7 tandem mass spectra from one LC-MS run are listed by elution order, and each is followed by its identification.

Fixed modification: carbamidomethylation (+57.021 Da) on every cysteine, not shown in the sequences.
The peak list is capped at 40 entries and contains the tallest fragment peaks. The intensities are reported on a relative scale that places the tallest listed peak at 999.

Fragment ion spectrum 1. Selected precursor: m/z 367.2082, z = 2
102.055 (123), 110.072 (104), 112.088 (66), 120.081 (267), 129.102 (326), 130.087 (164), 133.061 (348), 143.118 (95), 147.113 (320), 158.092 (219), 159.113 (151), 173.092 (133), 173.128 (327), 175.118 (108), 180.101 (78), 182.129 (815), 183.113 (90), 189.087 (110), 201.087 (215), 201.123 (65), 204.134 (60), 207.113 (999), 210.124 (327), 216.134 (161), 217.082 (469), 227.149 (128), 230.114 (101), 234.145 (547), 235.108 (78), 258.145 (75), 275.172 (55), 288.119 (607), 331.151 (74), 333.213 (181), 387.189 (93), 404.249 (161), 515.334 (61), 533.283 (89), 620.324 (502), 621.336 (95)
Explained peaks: y(1)+ +K at 147.113; y(2)+ +S at 234.145; y(3)+ +V at 333.213; y(4)+ +A at 404.249; y(6)+ +SE at 620.324; b(2)+ +IS at 201.123; y(1)-H2O+ at 129.102; y(1)-NH3+ at 130.087; y(2)-H2O+ at 216.134; y(5)-H2O++ at 258.145; b(2)-H2O+ at 183.113; a(2)+ at 173.128; internal SEA at 288.119; internal SEAV at 387.189; Imm-E at 102.055
Ranked matches: {"ISEAVSK": "95%"}
Mods: none; Precursor neutral mass: 732.402 Da

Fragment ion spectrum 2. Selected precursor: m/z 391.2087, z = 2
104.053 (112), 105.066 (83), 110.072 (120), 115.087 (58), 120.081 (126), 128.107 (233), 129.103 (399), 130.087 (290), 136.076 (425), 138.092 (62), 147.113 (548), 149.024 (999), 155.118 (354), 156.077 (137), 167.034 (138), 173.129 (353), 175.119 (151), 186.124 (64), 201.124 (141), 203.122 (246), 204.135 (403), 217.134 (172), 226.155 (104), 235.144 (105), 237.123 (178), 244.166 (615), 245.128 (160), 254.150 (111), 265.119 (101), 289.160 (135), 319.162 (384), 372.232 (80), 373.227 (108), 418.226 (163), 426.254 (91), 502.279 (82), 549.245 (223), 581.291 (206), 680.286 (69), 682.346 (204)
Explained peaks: y(1)+ +K at 147.113; y(2)+ +G at 204.135; y(3)+ +D at 319.162; y(4)+ +V at 418.226; y(5)+ +Y at 581.291; y(6)+ +T at 682.346; b(2)+ +VT at 201.124; y(1)-H2O+ at 129.103; y(1)-NH3+ at 130.087; y(2)-H2O+ at 186.124; a(2)+ at 173.129; Imm-Y at 136.076
Ranked matches: {"VTYVDGK": "98%"}
Mods: none; Precursor neutral mass: 780.403 Da

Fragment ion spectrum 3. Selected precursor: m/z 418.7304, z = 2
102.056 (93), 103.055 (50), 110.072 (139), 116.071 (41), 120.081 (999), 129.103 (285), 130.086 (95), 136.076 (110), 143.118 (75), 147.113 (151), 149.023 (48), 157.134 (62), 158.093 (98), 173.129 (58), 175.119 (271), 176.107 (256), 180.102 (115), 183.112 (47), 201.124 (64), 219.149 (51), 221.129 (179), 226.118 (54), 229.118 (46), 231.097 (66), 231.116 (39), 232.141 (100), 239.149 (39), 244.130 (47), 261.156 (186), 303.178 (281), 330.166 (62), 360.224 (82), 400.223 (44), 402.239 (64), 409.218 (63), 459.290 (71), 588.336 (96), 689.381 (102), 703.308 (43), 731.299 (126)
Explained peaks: y(1)+ +K at 147.113; y(2)+ +N at 261.156; y(3)+ +V at 360.224; y(4)+ +V at 459.290; y(5)+ +E at 588.336; y(6)+ +T at 689.381; y(1)-H2O+ at 129.103; y(1)-NH3+ at 130.086; y(2)-NH3+ at 244.130; b(2)-H2O+ at 231.116; a(2)+ at 221.129; internal EV-CO at 201.124; internal EV at 229.118; internal TE at 231.097; internal TEV at 330.166; Imm-E at 102.056; Imm-F at 120.081
Ranked matches: {"FTEVVNK": "98%"}
Mods: none; Precursor neutral mass: 835.446 Da

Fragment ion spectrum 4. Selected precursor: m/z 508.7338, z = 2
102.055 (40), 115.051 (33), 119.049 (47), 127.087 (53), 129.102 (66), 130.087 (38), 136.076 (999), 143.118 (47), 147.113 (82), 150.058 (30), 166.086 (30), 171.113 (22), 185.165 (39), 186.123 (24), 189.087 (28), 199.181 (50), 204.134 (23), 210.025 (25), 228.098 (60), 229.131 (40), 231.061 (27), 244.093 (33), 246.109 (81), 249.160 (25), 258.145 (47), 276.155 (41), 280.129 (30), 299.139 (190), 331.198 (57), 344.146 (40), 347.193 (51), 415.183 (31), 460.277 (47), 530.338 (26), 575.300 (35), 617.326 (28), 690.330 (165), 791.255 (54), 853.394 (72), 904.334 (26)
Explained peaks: y(1)+ +K at 147.113; y(2)+ +E at 276.155; y(3)+ +A at 347.193; y(4)+ +L at 460.277; y(5)+ +D at 575.300; y(6)+ +D at 690.330; y(7)+ +Y at 853.394; y(1)-H2O+ at 129.102; y(1)-NH3+ at 130.087; y(2)-H2O+ at 258.145; a(2)+ at 299.139; internal DD at 231.061; internal DDL at 344.146; internal DDLA at 415.183; Imm-E at 102.055; Imm-Y at 136.076
Ranked matches: {"YYDDLAEK": "99%"}
Mods: none; Precursor neutral mass: 1015.453 Da

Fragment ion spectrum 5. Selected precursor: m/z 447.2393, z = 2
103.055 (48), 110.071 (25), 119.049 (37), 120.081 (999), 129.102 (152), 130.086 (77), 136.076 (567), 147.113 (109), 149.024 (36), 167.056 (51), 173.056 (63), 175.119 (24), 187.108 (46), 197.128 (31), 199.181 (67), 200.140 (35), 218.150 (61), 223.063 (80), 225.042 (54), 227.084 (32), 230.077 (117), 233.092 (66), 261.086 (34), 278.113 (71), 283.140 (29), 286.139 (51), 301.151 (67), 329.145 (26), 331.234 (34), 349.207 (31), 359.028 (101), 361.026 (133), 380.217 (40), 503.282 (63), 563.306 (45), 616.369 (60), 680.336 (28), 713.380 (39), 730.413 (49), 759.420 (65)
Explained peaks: y(1)+ +K at 147.113; y(2)+ +A at 218.150; y(3)+ +I at 331.234; y(5)+ +GD at 503.282; y(6)+ +I at 616.369; y(7)+ +N at 730.413; b(2)+ +YN at 278.113; y(1)-H2O+ at 129.102; y(1)-NH3+ at 130.086; y(2)-H2O+ at 200.140; y(7)-NH3+ at 713.380; b(2)-NH3+ at 261.086; internal IGD at 286.139; Imm-Y at 136.076
Ranked matches: {"YNIGDIAK": "95%"}
Mods: none; Precursor neutral mass: 892.464 Da

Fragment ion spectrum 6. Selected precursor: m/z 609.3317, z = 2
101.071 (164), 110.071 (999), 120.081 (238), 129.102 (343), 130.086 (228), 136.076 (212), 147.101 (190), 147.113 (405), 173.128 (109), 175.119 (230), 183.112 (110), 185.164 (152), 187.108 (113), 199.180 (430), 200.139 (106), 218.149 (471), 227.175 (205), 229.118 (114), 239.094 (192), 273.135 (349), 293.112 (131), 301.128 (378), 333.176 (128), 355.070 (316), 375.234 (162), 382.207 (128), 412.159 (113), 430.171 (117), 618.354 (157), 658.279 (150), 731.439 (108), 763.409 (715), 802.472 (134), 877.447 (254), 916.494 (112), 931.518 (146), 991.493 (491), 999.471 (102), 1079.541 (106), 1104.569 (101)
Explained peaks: y(1)+ +R at 175.119; y(3)+ +SI at 375.234; y(6)+ +PYQ at 763.409; y(6)++ at 382.207; y(7)+ +N at 877.447; y(8)+ +N at 991.493; y(9)+ +L at 1104.569; b(2)+ +IL at 227.175; a(2)+ at 199.180; Imm-Q at 101.071; Imm-Y at 136.076
Ranked matches: {"ILNNPYQSIR": "85%"}
Mods: none; Precursor neutral mass: 1216.649 Da

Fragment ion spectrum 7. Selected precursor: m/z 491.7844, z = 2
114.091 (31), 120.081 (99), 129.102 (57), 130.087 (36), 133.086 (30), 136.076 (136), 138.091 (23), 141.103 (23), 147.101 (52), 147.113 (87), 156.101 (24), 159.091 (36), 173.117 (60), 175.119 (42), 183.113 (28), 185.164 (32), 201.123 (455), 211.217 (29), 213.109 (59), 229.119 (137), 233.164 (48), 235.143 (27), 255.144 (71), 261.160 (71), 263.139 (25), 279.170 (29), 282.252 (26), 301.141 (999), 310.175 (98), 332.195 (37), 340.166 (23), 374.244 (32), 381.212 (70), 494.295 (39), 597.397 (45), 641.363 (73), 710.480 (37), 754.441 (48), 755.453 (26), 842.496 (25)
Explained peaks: y(1)+ +K at 147.113; y(2)+ +Y at 310.175; y(3)+ +A at 381.212; y(4)+ +I at 494.295; y(5)+ +F at 641.363; y(6)+ +L at 754.441; b(2)+ +DL at 229.119; y(1)-H2O+ at 129.102; y(1)-NH3+ at 130.087; a(2)+ at 201.123; internal FIA at 332.195; internal LLF at 374.244; Imm-F at 120.081; Imm-Y at 136.076
Ranked matches: {"DLLFIAYK": "95%"}
Mods: none; Precursor neutral mass: 981.554 Da

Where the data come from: Digested with trypsin. Instrument and fragmentation method: Q Exactive HF, HCD.